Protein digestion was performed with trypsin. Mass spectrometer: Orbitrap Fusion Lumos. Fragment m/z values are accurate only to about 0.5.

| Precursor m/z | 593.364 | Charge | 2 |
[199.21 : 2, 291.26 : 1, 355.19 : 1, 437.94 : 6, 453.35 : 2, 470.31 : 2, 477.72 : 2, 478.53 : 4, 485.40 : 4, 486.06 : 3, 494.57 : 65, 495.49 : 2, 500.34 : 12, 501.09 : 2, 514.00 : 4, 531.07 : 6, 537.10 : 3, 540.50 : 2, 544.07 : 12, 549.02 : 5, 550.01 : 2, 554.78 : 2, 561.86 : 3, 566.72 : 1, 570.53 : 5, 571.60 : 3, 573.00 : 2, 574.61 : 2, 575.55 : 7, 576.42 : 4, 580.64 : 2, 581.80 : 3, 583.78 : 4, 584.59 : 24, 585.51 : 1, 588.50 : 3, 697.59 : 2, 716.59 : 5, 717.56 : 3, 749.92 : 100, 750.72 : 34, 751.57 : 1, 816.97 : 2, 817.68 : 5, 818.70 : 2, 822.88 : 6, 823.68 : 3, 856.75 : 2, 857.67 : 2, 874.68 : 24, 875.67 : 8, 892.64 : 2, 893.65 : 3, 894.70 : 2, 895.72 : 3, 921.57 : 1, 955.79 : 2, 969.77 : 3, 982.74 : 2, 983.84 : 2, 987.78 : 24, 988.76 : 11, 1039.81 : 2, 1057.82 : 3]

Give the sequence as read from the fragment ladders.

The precursor is at m/z 593.364, its charge is 2+, and its neutral mass is 1184.713 Da.

Here is the y series, read from the C-terminus and starting from water plus a proton (19.018):
y? 588.50: +569.48 = a stretch of undetermined residues
y? 716.59: +128.09 = K/Q
y? 817.68: +101.09 = T
y? 874.68: +57.00 = G
y? 987.78: +113.10 = L/I
The gap from the last y ion to the whole peptide (MH+) is 197.94, which corresponds to a gap (could be P + T, or V + V, in either order)

Series: b; read from: N-terminus; start: a proton (1.007):
b2 199.21: +198.20 = a gap (could be P + T, or V + V, in either order)
b? 895.72: +696.51 = a stretch of undetermined residues
b? 982.74: +87.02 = S
b? 1039.81: +57.07 = G
From: last b ion; to: whole peptide (MH+ - H2O); difference: 127.90 = K/Q

The complement of y 588.50 lies 297.49 from b 895.72: a stretch of undetermined residues

What the steps support is [198.20]LGT(K/Q)[297.49]SG(K/Q); they leave the rest open. L = Leu or Ile.

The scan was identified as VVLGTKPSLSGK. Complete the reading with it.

Gap 198.20 -> VV (198.137)
Gap 297.49 -> PSL (297.169)
Whole peptide: calculated 1184.713 Da, measured 1184.713.

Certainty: secure
Labelled peaks:
199.21	b2+
437.94	y9++
494.57	y10++
544.07	y11++
584.59	parent-H2O++
588.50	y6+
716.59	y7+
717.56	y7+ M+1
817.68	y8+
818.70	y8+ M+1
874.68	y9+
875.67	y9+ M+1
895.72	b9+
969.77	y10-H2O+
982.74	b10+
983.84	b10+ M+1
987.78	y10+
988.76	y10+ M+1
1039.81	b11+